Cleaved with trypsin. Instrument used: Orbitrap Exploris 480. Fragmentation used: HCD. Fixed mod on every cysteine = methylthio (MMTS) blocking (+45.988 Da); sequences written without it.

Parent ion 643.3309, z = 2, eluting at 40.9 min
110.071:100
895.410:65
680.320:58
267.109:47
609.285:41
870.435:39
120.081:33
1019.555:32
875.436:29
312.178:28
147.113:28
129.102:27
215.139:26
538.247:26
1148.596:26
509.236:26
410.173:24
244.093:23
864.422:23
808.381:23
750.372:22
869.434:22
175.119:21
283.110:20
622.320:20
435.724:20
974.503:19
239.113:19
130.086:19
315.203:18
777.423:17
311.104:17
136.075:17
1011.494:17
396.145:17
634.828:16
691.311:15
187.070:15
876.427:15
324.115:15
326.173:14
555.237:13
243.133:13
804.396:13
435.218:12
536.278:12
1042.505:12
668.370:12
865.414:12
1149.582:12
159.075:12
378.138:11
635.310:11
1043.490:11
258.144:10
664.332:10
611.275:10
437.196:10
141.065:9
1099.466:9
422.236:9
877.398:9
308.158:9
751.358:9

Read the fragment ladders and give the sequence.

The precursor is at m/z 643.3309, its charge is 2+, and its neutral mass is 1284.647 Da.

y ladder, starting at 19.018 for water plus a proton, read from the C-terminus:
y1 147.113: +128.095 = K
y3 422.236: +275.123 = a gap that could be F + Q, or K + M(+15.99)
y4 536.278: +114.042 = N
y5 664.332: +128.054 = Q
y6 777.423: +113.091 = L/I
y8 1019.555: +242.132 = a gap that could be E + L/I, or K + N
y9 1148.596: +129.041 = E
Between the last y ion and the whole peptide (MH+): 137.06 = H

b ladder, starting at 1.007 for a proton, read from the N-terminus:
b2 267.109: +266.102 = a gap that could be E + H
b3 396.145: +129.036 = E
b4 509.236: +113.091 = L/I
b5 622.320: +113.084 = L/I
b6 750.372: +128.052 = Q
b7 864.422: +114.050 = N
b8 1011.494: +147.072 = F
Remainder from the last b ion to MH+ minus water: 256.15 = a gap that could be K + Q

Across the two ladders, b 1011.494 to the complement of y 147.113: 128.05 = Q

The matching sequence is HEEILQNFQK, which has a calculated mass of 1284.646 Da. Note that the steps do not separate L from I.

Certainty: very high, 99%
Labelled peaks: 110.071 is imm(H) | 267.109 is b2 | 120.081 is imm(F) | 1019.555 is y8 | 147.113 is y1 | 129.102 is y1-H2O | 1148.596 is y9 | 509.236 is b4 | 864.422 is b7 | 750.372 is b6 | 622.320 is b5 | 239.113 is a2 | 130.086 is y1-NH3 | 777.423 is y6 | 1011.494 is b8 | 396.145 is b3 | 634.828 is parent-NH3 2+ | 536.278 is y4 | 378.138 is b3-H2O | 258.144 is y2-NH3 | 664.332 is y5 | 422.236 is y3
Likely co-fragmented peptide: GEGM[Oxidation]SQAATICR, charge 2, m/z 643.27; its peaks: 175.119 is y1 | 187.070 is b2 | 244.093 is b3 | 324.115 is y2 | 538.247 is y4 | 609.285 is y5 | 680.320 is y6 | 808.381 is y7 | 895.410 is y8 | 1099.466 is y10